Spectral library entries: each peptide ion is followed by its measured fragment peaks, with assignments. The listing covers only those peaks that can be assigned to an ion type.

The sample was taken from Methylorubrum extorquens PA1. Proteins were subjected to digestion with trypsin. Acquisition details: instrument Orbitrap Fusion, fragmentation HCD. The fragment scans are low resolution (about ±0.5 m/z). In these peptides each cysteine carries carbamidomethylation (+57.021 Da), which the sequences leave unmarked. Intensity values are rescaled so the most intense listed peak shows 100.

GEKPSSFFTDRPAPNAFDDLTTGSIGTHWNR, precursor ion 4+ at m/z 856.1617
{1355.3, 15.0} "b26(2+)"|{1229.4, 25.8} "y11"|{1040.4, 24.5} "b19(2+)"|{1036.9, 100.0} "y19(2+) or y28(3+)"|{1027.5, 30.1} "y9"|{1004.2, 29.4} "y27(3+)"
{946.5, 16.2} "y25(3+)"|{771.4, 17.2} "y6+i"|{770.4, 37.7} "y6"|{713.5, 14.8} "y5"|{671.8, 14.3} "y12(2+)"|{120.3, 18.2} "immonium F"
ID confidence: very high, 99%

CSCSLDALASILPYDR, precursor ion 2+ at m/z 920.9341
{1233.7, 34.8} "y11"|{935.4, 14.3} "y8+i"|{934.5, 53.7} "y8"|{912.3, 35.4} "precursor-18(2+)"|{863.5, 25.1} "y7"|{776.6, 16.7} "y6"
{766.2, 15.6} "a7"|{663.4, 62.9} "y5"|{551.3, 19.4} "y4+i"|{550.3, 100.0} "y4"|{248.1, 25.5} "b2"|{133.1, 16.5} "a1"
ID confidence: very high, 99%

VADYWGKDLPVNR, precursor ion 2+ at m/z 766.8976
{1084.7, 26.5} "y9"|{1048.5, 26.8} "b9"|{899.5, 21.1} "y8+i"|{898.6, 100.0} "y8"|{841.6, 16.0} "y7"|{758.3, 44.3} "precursor-18(2+)"
{717.7, 31.9} "y12(2+)"|{713.4, 30.1} "y6"|{692.3, 20.5} "b6"|{682.0, 39.1} "y11(2+)"|{635.4, 14.2} "b5"|{624.3, 51.5} "y10(2+)"
{607.2, 20.2} "a5"|{599.5, 23.7} "y5+i"|{598.3, 66.2} "y5"|{542.7, 43.7} "y9(2+)"|{486.2, 18.9} "y4+i"|{485.3, 43.9} "y4"
{421.3, 23.0} "a4 or y7(2+)"|{286.1, 46.8} "b3"|{175.2, 18.3} "y1"|{159.2, 14.2} "immonium W"|{136.1, 23.1} "immonium Y"
ID confidence: very high, 99%

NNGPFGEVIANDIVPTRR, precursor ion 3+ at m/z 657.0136
{910.5, 4.8} "b9-18"|{871.0, 42.6} "y16(2+)"|{842.6, 60.3} "y15(2+)"|{794.0, 35.8} "y14(2+)"|{741.4, 7.7} "y6"|{720.6, 100.0} "y13(2+)"
{692.0, 22.7} "y12(2+)"|{651.3, 15.1} "precursor-18(3+)"|{627.5, 45.5} "y11(2+)"|{611.4, 5.1} "y5-17"|{578.0, 24.2} "y10(2+)"|{562.0, 29.6} "y15(3+)"
{529.5, 8.3} "y4"|{521.3, 13.9} "y9(2+)"|{371.3, 21.2} "y6(2+)"|{286.1, 9.8} "b3"|{269.2, 6.9} "b3-17"|{229.1, 17.9} "b2"
{212.1, 18.8} "b2-17"
ID confidence: very high, 99%

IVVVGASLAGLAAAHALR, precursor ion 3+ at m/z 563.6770
{950.6, 12.3} "y10"|{880.5, 11.0} "y9+i"|{879.5, 26.5} "y9"|{709.2, 28.5} "y7"|{689.5, 12.3} "y15(2+)"|{639.9, 28.8} "y14(2+)"
{638.4, 14.6} "y6"|{567.2, 8.9} "y5 or y12-18(2+)"|{557.7, 100.0} "precursor-18(3+)"|{312.1, 12.0} "b3"|{213.2, 22.7} "b2"|{185.1, 30.2} "a2"
{175.1, 8.7} "y1"
ID confidence: very high, 99%